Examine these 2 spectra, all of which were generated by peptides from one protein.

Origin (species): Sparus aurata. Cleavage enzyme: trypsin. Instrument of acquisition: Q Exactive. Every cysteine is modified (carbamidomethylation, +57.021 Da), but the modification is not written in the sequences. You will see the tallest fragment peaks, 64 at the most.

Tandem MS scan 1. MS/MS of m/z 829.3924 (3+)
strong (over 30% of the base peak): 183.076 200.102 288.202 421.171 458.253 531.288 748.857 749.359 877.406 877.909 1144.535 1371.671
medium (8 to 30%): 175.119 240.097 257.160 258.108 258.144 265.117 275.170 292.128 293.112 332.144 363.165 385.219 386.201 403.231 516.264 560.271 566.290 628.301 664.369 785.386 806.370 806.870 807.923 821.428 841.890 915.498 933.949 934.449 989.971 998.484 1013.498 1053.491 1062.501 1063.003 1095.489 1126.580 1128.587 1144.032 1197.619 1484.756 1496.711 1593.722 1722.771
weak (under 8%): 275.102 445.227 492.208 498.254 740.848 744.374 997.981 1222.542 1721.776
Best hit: AQYEQIAAN(deam)SRAEAETWYQQK, 99%
Interpreted peaks: {"y(2)+": 275.170, "y(3)+": 403.231, "y(4)+": 566.290, "y(8)+": 1053.491, "y(12)+": 1496.711, "y(12)++": 748.857, "y(13)++": 806.370, "y(14)++": 841.890, "y(15)++": 877.406, "y(16)++": 933.949, "y(17)++": 997.981, "y(18)++": 1062.501, "y(19)++": 1144.032, "b(2)+": 200.102, "b(3)+": 363.165, "b(4)+": 492.208, "y(2)-H2O+": 257.160, "y(2)-NH3+": 258.144, "y(3)-H2O+": 385.219, "y(3)-NH3+": 386.201, "y(13)-H2O+": 1593.722, "b(2)-NH3+": 183.076, "int AAN(deam)": 258.108, "int QYE": 421.171, "y(12)++ M+1": 749.359, "y(13)++ M+1": 806.870, "y(15)++ M+1": 877.909, "y(16)++ M+1": 934.449, "y(18)++ M+1": 1063.003}

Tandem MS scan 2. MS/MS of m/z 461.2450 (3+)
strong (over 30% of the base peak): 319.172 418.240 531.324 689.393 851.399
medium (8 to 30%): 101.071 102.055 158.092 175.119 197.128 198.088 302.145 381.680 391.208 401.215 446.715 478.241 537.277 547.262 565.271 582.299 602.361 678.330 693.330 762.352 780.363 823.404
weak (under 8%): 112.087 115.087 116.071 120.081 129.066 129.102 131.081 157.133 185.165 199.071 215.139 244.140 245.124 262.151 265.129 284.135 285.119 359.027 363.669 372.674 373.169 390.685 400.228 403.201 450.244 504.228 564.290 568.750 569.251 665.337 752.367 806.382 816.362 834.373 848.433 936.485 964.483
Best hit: RSFSSQSAIVGSR, 99%
Interpreted peaks: {"y(1)+": 175.119, "y(2)+": 262.151, "y(3)+": 319.172, "y(4)+": 418.240, "y(5)+": 531.324, "y(6)+": 602.361, "y(7)+": 689.393, "b(2)+": 244.140, "b(3)+": 391.208, "b(4)+": 478.241, "b(5)+": 565.271, "b(6)+": 693.330, "b(7)+": 780.363, "b(7)++": 390.685, "b(8)+": 851.399, "b(9)+": 964.483, "y(1)-NH3+": 158.092, "y(2)-NH3+": 245.124, "y(3)-NH3+": 302.145, "y(4)-H2O+": 400.228, "y(4)-NH3+": 401.215, "b(5)-H2O+": 547.262, "b(7)-H2O+": 762.352, "b(7)-H2O++": 381.680, "b(8)-NH3+": 834.373, "a(4)+": 450.244, "a(5)+": 537.277, "a(6)+": 665.337, "a(7)+": 752.367, "a(8)+": 823.404, "a(9)+": 936.485, "Q immonium": 101.071, "R-NH3 immonium": 112.087, "F immonium": 120.081}

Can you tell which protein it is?
Keratin 5 (LOC115584555, A0A671UA90).

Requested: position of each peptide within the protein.
RSFSSQSAIVGSR (45-57), AQYEQIAANSRAEAETWYQQK (332-352).

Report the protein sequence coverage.
That is 34 of 561 residues, so 6%.